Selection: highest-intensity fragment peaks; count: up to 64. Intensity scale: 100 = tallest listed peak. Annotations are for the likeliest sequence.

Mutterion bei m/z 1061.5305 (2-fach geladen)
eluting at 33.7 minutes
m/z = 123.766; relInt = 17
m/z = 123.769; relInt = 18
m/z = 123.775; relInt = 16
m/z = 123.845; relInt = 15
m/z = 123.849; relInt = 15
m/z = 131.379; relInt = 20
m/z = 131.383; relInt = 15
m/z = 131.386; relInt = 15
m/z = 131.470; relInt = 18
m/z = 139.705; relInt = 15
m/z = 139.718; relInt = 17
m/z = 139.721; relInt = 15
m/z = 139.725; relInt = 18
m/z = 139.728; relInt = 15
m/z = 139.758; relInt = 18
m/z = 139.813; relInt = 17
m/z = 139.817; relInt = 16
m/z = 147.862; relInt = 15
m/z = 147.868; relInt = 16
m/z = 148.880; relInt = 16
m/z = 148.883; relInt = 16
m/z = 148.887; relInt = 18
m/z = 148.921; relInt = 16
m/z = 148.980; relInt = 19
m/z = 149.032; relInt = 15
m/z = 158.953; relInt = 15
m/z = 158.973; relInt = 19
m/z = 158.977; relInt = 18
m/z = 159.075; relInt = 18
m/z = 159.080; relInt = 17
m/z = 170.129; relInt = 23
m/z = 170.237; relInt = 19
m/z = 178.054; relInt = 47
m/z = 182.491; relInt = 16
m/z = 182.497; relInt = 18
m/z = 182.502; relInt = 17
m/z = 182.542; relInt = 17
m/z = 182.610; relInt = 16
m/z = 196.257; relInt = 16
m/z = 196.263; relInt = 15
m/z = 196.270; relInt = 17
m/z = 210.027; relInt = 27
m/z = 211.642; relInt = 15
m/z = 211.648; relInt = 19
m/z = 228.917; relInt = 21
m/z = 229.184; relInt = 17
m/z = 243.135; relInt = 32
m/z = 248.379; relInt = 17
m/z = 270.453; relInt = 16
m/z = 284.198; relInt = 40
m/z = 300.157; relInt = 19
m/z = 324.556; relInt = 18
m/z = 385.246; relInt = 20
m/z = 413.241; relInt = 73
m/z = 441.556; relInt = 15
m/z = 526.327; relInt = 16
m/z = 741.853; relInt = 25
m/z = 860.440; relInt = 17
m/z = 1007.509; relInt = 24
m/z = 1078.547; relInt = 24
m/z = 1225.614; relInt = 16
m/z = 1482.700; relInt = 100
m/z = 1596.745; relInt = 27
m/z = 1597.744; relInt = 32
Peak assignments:
b3	284.198
a4	385.246
b4	413.241
b5	526.327
y12 2+	741.853
y7	860.440
y8	1007.509
y9	1078.547
y10	1225.614
y12	1482.700
y13	1596.745
y13 isotope	1597.744
Ranking:
#1 GLIEINPC[Carbamidomethyl]FAFNEEDLIK	90%
Calculated monoisotopic mass: 2121.0452 Da
Mass error: +0.6 ppm
Share of listed intensity explained: 31%
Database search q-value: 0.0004
Protein match: Putative UDP-N-acetylglucosamine pyrophosphorylase (uap1, Q1PVM4)
Position in protein: 448-465
Residues whose order the peaks leave open: G1-I3, P7-C8, N12-K18

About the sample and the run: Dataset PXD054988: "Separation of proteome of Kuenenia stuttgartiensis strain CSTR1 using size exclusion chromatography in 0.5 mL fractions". The biological material was derived from Candidatus Kuenenia stuttgartensis. Sample conditions: run type: fraction series; strain: CSTR1; material: cell extract; extract: size exclusion fraction F18 (0.5 mL); fraction: F18. Digestion enzyme: trypsin. MS/MS on Orbitrap Fusion, fragmentation by HCD.